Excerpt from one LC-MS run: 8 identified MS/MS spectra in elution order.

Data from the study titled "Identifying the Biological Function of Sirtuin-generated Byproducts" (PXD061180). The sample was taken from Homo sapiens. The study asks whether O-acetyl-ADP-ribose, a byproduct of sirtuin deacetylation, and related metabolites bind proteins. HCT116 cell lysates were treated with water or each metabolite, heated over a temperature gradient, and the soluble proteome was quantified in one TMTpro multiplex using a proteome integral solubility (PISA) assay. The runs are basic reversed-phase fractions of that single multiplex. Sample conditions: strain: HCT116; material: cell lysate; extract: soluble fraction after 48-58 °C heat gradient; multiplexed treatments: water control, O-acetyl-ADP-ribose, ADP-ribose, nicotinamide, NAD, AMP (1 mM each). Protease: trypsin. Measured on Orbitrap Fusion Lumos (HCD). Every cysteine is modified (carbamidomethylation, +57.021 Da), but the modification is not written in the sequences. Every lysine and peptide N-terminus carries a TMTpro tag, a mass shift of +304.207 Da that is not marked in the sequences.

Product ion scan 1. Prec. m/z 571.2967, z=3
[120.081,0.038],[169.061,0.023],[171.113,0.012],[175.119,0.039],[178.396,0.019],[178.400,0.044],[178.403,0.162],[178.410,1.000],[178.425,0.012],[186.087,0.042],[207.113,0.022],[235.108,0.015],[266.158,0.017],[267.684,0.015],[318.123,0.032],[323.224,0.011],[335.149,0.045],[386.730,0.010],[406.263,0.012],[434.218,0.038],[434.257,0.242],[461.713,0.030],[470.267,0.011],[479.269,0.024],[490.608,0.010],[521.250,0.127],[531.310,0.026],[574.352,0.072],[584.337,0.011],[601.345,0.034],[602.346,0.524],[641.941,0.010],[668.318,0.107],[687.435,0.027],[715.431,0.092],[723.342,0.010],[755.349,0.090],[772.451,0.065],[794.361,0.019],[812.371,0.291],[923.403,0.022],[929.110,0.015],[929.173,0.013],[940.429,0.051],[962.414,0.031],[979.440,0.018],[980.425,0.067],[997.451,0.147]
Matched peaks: 175.119 = y1 +R, 335.149 = y2 +C, 434.218 = y3 +V, 521.250 = y4 +S, 668.318 = y5 +F, 755.349 = y6 +S, 812.371 = y7 +G, 940.429 = y8 +Q, 997.451 = y9 +G, 434.257 = b1 +E, 531.310 = b2 +P, 602.346 = b3 +A, 715.431 = b4 +L, 772.451 = b5 +G, 318.123 = y2-NH3, 794.361 = y7-H2O, 923.403 = y8-NH3, 461.713 = y8-H2O 2+, 979.440 = y9-H2O, 980.425 = y9-NH3, 584.337 = b3-H2O, 406.263 = a1, 574.352 = a3, 687.435 = a4, 171.113 = internal-LG, 186.087 = internal-GQ, 207.113 = internal-SF-CO, 235.108 = internal-SF, 120.081 = imm F
Potential peptides: {"EPALGQGSFSVCR": "confident"}
Modified residues: only the fixed ones | Residues the ladder does not order: none

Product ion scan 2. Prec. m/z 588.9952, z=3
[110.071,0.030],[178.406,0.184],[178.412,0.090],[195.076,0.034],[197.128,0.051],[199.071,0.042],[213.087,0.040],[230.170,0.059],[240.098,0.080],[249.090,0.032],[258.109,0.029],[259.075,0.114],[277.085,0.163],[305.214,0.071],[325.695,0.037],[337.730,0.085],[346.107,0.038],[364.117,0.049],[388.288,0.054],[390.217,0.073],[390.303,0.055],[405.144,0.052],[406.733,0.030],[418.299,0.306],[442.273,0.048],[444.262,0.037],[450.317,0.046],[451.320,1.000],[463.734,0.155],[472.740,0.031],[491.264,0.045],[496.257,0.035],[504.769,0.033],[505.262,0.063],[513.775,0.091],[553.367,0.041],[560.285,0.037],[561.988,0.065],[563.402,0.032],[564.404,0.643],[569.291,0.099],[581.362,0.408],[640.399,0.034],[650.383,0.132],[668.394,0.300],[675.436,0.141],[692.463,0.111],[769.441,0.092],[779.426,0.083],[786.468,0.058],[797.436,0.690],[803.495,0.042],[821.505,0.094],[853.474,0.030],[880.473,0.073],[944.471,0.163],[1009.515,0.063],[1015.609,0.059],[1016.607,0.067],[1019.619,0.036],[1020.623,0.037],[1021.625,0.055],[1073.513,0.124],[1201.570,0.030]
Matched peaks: 451.320 = y1 +K, 564.404 = y2 +L, 692.463 = y3 +Q, 821.505 = y4 +E, 418.299 = b1 +L, 581.362 = b2 +Y, 668.394 = b3 +S, 797.436 = b4 +E, 944.471 = b5 +M(ox), 1073.513 = b6 +E, 1201.570 = b7 +Q, 675.436 = y3-NH3, 803.495 = y4-H2O, 650.383 = b3-H2O, 779.426 = b4-H2O, 880.473 = b5-CH4SO, 1009.515 = b6-CH4SO, 390.303 = a1, 553.367 = a2, 640.399 = a3, 769.441 = a4, 240.098 = internal-EQ-H2O, 249.090 = internal-EM(ox)-CO, 258.109 = internal-EQ, 259.075 = internal-EM(ox)-H2O, 277.085 = internal-EM(ox), 346.107 = internal-SEM(ox)-H2O, 364.117 = internal-SEM(ox), 405.144 = internal-M(ox)EQ, 305.214 = intact tag
Potential peptides: {"LYSEM(ox)EQLK": "confident"}
Modified residues: oxidation on M5 | Residues the ladder does not order: none

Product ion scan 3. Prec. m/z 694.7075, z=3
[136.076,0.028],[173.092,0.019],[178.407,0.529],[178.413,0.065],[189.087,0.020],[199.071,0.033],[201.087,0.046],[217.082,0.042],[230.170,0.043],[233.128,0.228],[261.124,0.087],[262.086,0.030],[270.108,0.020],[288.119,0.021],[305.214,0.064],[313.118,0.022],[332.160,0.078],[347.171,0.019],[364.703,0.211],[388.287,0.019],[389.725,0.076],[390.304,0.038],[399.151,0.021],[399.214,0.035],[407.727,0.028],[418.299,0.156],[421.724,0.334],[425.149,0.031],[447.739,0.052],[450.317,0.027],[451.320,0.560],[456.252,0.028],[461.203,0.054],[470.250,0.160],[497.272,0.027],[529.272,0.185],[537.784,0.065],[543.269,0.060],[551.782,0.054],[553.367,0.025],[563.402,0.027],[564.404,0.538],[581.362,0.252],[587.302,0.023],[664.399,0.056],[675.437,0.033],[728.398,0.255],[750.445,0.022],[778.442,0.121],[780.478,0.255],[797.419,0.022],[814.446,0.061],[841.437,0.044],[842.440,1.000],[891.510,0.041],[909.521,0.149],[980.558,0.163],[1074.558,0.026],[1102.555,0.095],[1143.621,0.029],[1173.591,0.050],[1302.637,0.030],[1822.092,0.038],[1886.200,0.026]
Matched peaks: 451.320 = y1 +K, 564.404 = y2 +L, 780.478 = y4 +SE, 909.521 = y5 +E, 980.558 = y6 +A, 1143.621 = y7 +Y, 418.299 = b1 +L, 581.362 = b2 +Y, 728.398 = b3 +M(ox), 842.440 = b4 +N, 1102.555 = b6 +PY, 1173.591 = b7 +A, 1302.637 = b8 +E, 675.437 = y3-H2O, 891.510 = y5-H2O, 664.399 = b3-CH4SO, 778.442 = b4-CH4SO, 390.304 = a1, 553.367 = a2, 814.446 = a4, 1074.558 = a6, 173.092 = internal-AE-CO, 189.087 = internal-ES-CO, 199.071 = internal-ES-H2O, 201.087 = internal-AE, 217.082 = internal-ES, 233.128 = internal-PY-CO, 261.124 = internal-PY, 262.086 = internal-M(ox)N, 270.108 = internal-AES-H2O, 288.119 = internal-AES, 332.160 = internal-PYA, 425.149 = internal-YM(ox)N, 461.203 = internal-PYAE, 136.076 = imm Y, 305.214 = intact tag
Potential peptides: {"LYM(ox)NPYAESELK": "confident"}
Modified residues: oxidation on M3 | Residues the ladder does not order: S9-E10

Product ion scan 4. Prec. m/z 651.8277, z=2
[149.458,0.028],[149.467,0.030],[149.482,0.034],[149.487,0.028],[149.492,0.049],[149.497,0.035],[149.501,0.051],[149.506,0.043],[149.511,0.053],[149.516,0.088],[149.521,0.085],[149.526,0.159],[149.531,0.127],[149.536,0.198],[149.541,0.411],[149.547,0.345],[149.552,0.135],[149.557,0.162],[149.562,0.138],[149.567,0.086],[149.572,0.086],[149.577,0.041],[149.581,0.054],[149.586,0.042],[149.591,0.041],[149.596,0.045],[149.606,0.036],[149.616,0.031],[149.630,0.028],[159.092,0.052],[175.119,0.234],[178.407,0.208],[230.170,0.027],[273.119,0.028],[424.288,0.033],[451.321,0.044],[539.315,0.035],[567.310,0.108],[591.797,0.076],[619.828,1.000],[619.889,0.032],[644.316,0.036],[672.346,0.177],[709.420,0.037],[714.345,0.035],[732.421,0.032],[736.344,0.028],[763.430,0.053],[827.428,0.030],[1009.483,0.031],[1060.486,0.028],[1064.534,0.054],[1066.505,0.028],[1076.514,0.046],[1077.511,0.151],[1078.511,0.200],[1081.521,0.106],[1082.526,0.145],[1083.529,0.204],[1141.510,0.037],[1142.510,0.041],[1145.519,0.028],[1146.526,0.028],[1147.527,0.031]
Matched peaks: 175.119 = y1 +R, 736.344 = y5, 567.310 = b2 +FD, 714.345 = b3 +M(ox), 827.428 = b4 +I, 273.119 = y2-NH3, 672.346 = y5-CH4SO, 763.430 = b4-CH4SO, 1064.534 = b6-CH4SO, 424.288 = a1, 539.315 = a2, 619.828 = precursor-CH4SO 2+, 159.092 = imm W
Potential peptides: {"FDM(ox)IWDR": "probable"}
Modified residues: oxidation on M3 | Residues the ladder does not order: F1-D2, W5-D6

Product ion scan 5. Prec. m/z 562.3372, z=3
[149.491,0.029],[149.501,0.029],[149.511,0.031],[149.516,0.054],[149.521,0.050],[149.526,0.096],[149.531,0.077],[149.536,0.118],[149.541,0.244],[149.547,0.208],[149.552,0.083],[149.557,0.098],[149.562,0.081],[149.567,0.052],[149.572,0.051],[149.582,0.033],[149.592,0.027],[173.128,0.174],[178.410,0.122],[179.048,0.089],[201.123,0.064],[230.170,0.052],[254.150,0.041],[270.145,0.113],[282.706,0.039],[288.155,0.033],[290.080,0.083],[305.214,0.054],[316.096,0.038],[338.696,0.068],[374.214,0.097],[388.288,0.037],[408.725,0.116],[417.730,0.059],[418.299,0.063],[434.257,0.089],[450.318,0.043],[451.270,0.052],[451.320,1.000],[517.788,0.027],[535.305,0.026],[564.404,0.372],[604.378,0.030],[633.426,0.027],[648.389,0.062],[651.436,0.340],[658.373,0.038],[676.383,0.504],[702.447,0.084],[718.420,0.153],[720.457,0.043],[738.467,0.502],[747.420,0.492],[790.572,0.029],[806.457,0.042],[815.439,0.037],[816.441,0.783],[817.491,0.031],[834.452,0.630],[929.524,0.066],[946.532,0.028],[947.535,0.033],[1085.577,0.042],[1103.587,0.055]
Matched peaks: 451.320 = y1 +K, 564.404 = y2 +L, 282.706 = y2 2+, 651.436 = y3 +S, 738.467 = y4 +S, 434.257 = b1 +E, 676.383 = b3 +EI, 747.420 = b4 +A, 834.452 = b5 +S, 947.535 = b6 +I, 633.426 = y3-H2O, 720.457 = y4-H2O, 658.373 = b3-H2O, 816.441 = b5-H2O, 929.524 = b6-H2O, 1103.587 = b8-H2O, 535.305 = a2, 648.389 = a3, 806.457 = a5, 173.128 = internal-SI-CO, 201.123 = internal-SI, 270.145 = internal-SIS-H2O, 288.155 = internal-SIS, 305.214 = intact tag
Potential peptides: {"EEIASISSLK": "confident"}
Modified residues: only the fixed ones | Residues the ladder does not order: E2-I3

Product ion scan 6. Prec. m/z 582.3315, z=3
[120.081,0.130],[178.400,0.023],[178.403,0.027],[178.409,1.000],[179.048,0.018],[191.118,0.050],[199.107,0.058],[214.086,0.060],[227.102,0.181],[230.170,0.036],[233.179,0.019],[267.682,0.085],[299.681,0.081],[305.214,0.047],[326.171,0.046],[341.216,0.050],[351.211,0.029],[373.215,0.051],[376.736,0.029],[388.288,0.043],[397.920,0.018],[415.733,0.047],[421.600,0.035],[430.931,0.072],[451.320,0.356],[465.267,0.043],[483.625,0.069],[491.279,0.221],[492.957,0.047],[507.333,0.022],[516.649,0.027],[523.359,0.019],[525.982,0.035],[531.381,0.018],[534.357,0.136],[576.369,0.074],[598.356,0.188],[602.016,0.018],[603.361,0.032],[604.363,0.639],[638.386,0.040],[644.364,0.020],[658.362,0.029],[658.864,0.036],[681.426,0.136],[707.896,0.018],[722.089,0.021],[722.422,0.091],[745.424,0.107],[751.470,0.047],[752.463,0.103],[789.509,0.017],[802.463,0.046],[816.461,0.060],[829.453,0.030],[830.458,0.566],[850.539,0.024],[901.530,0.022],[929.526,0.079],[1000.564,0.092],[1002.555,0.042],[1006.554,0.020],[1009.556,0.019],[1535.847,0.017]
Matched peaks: 451.320 = y1 +K, 598.356 = y2 +M(ox), 299.681 = y2 2+, 745.424 = y3 +F, 373.215 = y3 2+, 816.461 = y4 +A, 491.279 = b2 +GE, 604.363 = b3 +I, 830.458 = b5 +PE, 929.526 = b6 +V, 1000.564 = b7 +A, 534.357 = y2-CH4SO, 267.682 = y2-CH4SO 2+, 681.426 = y3-CH4SO, 341.216 = y3-CH4SO 2+, 752.463 = y4-CH4SO, 576.369 = a3, 802.463 = a5, 901.530 = a6, 199.107 = internal-PE-CO, 227.102 = internal-PE, 326.171 = internal-PEV, 120.081 = imm F, 305.214 = intact tag
Potential peptides: {"GEIPEVAFM(ox)K": "confident"}
Modified residues: oxidation on M9 | Residues the ladder does not order: G1-E2, P4-E5

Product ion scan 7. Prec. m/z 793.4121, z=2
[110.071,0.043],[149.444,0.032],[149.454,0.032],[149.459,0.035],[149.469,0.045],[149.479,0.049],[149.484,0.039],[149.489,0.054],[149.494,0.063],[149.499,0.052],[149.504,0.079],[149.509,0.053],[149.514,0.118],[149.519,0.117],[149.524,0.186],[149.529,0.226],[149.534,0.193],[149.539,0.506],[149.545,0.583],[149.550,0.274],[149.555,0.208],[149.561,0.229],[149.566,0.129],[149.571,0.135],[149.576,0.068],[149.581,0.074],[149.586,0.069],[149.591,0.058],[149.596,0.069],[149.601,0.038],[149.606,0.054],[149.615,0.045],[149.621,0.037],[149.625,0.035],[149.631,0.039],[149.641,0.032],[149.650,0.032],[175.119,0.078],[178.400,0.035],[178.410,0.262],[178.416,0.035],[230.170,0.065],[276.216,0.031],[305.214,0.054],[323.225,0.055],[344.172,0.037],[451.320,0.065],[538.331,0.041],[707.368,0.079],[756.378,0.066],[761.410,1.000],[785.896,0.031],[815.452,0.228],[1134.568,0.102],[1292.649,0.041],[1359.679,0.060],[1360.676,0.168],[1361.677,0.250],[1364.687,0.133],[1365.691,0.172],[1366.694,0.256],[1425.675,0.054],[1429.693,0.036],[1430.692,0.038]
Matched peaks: 175.119 = y1 +R, 815.452 = y6, 1134.568 = y9 +GFD, 344.172 = y2-NH3, 707.368 = b4-CH4SO, 761.410 = precursor-CH4SO 2+, 305.214 = intact tag
Potential peptides: {"M(ox)GFDLQNVWR": "probable"}
Modified residues: oxidation on M1 | Residues the ladder does not order: G2-D4, L5-W9

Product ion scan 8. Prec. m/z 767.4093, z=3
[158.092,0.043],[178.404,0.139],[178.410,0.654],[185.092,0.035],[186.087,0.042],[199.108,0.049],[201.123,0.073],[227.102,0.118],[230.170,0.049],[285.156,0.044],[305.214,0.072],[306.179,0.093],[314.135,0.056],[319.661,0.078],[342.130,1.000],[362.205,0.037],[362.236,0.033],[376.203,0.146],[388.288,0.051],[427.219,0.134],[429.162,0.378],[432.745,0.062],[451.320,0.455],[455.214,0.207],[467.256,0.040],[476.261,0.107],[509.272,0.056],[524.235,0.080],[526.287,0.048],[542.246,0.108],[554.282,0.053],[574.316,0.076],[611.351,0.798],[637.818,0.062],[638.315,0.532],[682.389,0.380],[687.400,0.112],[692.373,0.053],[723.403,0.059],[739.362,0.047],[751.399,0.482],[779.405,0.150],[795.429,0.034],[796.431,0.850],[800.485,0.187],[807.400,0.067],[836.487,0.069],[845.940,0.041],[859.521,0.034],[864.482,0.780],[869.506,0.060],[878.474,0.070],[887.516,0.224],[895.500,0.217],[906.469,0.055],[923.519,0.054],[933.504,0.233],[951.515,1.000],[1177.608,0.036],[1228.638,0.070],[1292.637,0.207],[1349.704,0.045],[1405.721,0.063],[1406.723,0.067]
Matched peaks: 451.320 = y1 +K, 611.351 = y2 +C, 306.179 = y2 2+, 682.389 = y3 +A, 796.431 = y4 +N, 895.500 = y5 +V, 1349.704 = y9, 362.236 = b1 +G, 509.272 = b2 +M(ox), 638.315 = b3 +E, 751.399 = b4 +L, 864.482 = b5 +L, 951.515 = b6 +S, 1177.608 = b8 +PE, 1292.637 = b9 +D, 1405.721 = b10 +L, 779.405 = y4-NH3, 878.474 = y5-NH3, 574.316 = b3-CH4SO, 687.400 = b4-CH4SO, 800.485 = b5-CH4SO, 887.516 = b6-CH4SO, 933.504 = b6-H2O, 1228.638 = b9-CH4SO, 723.403 = a4, 836.487 = a5, 923.519 = a6, 158.092 = internal-NA-CO, 185.092 = internal-SP, 186.087 = internal-NA, 199.108 = internal-PE-CO, 201.123 = internal-LS, 227.102 = internal-PE, 285.156 = internal-VNA, 314.135 = internal-SPE, 342.130 = internal-PED, 427.219 = internal-LSPE, 429.162 = internal-SPED, 455.214 = internal-PEDL, 554.282 = internal-PEDLV, 305.214 = intact tag, 1406.723 = b10 isotope
Potential peptides: {"GM(ox)ELLSPEDLVNACK": "confident"}
Modified residues: oxidation on M2 | Residues the ladder does not order: P7-E8